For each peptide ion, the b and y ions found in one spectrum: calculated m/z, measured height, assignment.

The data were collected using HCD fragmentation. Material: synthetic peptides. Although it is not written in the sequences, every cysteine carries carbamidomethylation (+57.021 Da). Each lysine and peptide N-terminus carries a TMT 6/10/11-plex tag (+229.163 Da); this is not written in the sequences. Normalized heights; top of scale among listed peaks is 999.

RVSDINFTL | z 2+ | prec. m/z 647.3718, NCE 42
132.102 [80] = y1
233.150 [130] = y2
344.203 [999] = b4++
386.271 [60] = b1
400.745 [90] = b5++
457.766 [639] = b6++
485.340 [10] = b2
531.301 [70] = b7++
572.372 [20] = b3
581.825 [10] = b8++
687.399 [370] = b4
800.483 [70] = b5
914.526 [290] = b6
1061.594 [10] = b7

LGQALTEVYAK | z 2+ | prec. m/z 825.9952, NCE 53
343.254 [779] = b1
376.276 [270] = y1
400.276 [789] = b2
447.313 [140] = y2
528.334 [999] = b3
599.371 [470] = b4
610.376 [60] = y3
709.445 [20] = y4
712.456 [160] = b5
813.503 [60] = b6
942.546 [40] = b7

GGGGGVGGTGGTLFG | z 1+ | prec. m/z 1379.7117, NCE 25
287.192 [50] = b1
344.213 [60] = b2
401.235 [80] = b3
458.256 [100] = b4
515.278 [180] = b5
614.346 [819] = b6
671.367 [350] = b7
728.389 [280] = b8
766.373 [70] = y9
829.437 [529] = b9
886.458 [280] = b10
922.463 [60] = y11
943.479 [280] = b11
979.484 [50] = y12
1036.506 [60] = y13
1044.527 [589] = b12
1093.527 [90] = y14
1157.611 [899] = b13
1304.680 [999] = b14

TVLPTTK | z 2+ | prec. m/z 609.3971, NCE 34
331.218 [290] = b1
338.216 [20] = y4++
376.276 [140] = y1
430.286 [490] = b2
477.323 [90] = y2
543.370 [669] = b3
578.371 [80] = y3
640.423 [10] = b4
675.424 [999] = y4
741.471 [30] = b5
788.508 [230] = y5
842.518 [30] = b6
887.576 [110] = y6

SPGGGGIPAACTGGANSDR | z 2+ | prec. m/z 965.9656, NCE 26
175.119 [440] = y1
290.146 [30] = y2
317.202 [999] = b1
377.178 [30] = y3
471.276 [60] = b3
491.221 [30] = y4
528.298 [60] = b4
562.258 [20] = y5
585.319 [60] = b5
588.757 [50] = y12++
619.279 [30] = y6
642.341 [280] = b6
676.301 [80] = y7
755.425 [659] = b7
759.342 [10] = y17++
777.349 [80] = y8
807.868 [220] = y18++
923.515 [100] = b9
937.379 [100] = y9
994.552 [90] = b10
1008.416 [100] = y10
1079.453 [60] = y11
1154.583 [50] = b11
1176.506 [999] = y12
1255.630 [30] = b12
1289.590 [40] = y13
1312.652 [20] = b13
1346.612 [50] = y14
1369.673 [20] = b14
1403.633 [50] = y15
1460.655 [50] = y16
1517.676 [70] = y17
1554.753 [20] = b16
1614.729 [659] = y18
1756.812 [120] = b18